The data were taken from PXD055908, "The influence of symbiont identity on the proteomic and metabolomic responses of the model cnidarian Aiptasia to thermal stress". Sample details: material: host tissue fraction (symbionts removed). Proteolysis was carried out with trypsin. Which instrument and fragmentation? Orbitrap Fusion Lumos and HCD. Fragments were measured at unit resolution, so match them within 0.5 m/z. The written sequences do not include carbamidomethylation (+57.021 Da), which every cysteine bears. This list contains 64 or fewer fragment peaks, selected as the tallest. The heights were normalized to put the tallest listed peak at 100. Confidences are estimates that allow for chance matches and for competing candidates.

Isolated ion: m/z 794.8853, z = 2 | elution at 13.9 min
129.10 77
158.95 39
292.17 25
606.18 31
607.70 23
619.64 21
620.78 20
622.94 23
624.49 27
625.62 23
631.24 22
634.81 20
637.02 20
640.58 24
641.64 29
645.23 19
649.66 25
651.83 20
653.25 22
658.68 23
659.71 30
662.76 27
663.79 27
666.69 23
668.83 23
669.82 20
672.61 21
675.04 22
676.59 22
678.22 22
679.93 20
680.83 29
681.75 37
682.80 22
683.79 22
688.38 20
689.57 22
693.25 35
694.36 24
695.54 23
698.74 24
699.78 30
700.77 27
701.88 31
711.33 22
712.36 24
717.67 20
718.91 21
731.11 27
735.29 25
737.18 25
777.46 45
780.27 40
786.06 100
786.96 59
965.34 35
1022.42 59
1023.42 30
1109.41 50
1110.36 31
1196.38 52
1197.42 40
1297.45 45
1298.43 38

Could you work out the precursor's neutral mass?
1587.756 Da, obtained as 2 × (m/z − 1.00728).

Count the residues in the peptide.
A total of 16 residues.

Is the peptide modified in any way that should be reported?
No, nothing to report.

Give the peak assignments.
292.17 b2, 606.18 y6, 607.70 b13++, 653.25 a7, 693.25 y7, 780.27 y8, 786.06 parent-H2O++, 965.34 y10, 1022.42 y11, 1023.42 y11 isotope, 1109.41 y12, 1110.36 y12 isotope, 1196.38 y13, 1197.42 y13 isotope, 1297.45 y14, 1298.43 y14 isotope

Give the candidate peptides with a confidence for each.
KYTSSGGQSSGSSVTR (0.99)